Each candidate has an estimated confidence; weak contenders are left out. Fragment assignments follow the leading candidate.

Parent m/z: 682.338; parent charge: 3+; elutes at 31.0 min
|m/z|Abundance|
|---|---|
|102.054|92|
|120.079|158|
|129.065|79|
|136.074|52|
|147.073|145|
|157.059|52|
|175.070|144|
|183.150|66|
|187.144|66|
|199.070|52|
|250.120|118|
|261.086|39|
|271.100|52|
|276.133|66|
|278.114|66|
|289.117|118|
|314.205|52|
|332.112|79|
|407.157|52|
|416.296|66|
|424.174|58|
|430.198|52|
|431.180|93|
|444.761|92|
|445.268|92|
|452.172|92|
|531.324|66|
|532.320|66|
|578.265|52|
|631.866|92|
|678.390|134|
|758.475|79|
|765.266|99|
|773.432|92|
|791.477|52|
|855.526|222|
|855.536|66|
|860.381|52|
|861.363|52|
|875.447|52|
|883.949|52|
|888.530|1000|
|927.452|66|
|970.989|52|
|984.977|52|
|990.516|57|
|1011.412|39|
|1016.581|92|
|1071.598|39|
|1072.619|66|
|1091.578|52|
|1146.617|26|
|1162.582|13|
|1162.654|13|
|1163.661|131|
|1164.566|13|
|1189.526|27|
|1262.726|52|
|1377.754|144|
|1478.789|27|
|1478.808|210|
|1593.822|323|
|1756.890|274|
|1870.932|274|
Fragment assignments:
416.296 y3 +KIR
531.324 y4 +D
678.390 y5 +F
791.477 y6 +I
888.530 y7 +P
444.761 y7 2+
1016.581 y8 +Q
1163.661 y9 +F
1262.726 y10 +V
631.866 y10 2+
1377.754 y11 +D
1478.808 y12 +T
1593.822 y13 +D
1756.890 y14 +Y
1870.932 y15 +N
175.070 b2 +SS
289.117 b3 +N
452.172 b4 +Y
1146.617 y9-NH3
927.452 y15-NH3 2+
970.989 y16-NH3 2+
157.059 b2-H2O
271.100 b3-H2O
765.266 b7-H2O
1011.412 b9-H2O
250.120 internal NY-CO
276.133 internal FQ
278.114 internal NY
431.180 internal DTDV
120.079 imm F
136.074 imm Y
Putative peptide: SSNYDTDVFQPIFDKIR
Reliability: near certain, 99%
Other contenders: none
Modifications: none
Chemical formula: C92H137N23O30
Theoretical neutral mass: 2043.9902 Da
Share of listed intensity explained: 67%
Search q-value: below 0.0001
Neutral mass: 2043.992 Da
Order not shown by the fragments: K15-R17

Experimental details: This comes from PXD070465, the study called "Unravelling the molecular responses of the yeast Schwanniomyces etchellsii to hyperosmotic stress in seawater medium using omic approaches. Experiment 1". Schwanniomyces etchellsii was grown in freshwater-based (YPD) or seawater-based (SW-YPD) medium and sampled at different growth stages. Proteomes were compared to find molecular features behind its halotolerance. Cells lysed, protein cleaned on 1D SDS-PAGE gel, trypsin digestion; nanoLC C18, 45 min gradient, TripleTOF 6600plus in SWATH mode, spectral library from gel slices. Recorded for this sample: organism: Schwanniomyces etchellsii; strain: CECT 11406; material: yeast cells. Digested with trypsin. Source instrument: TripleTOF 6600+.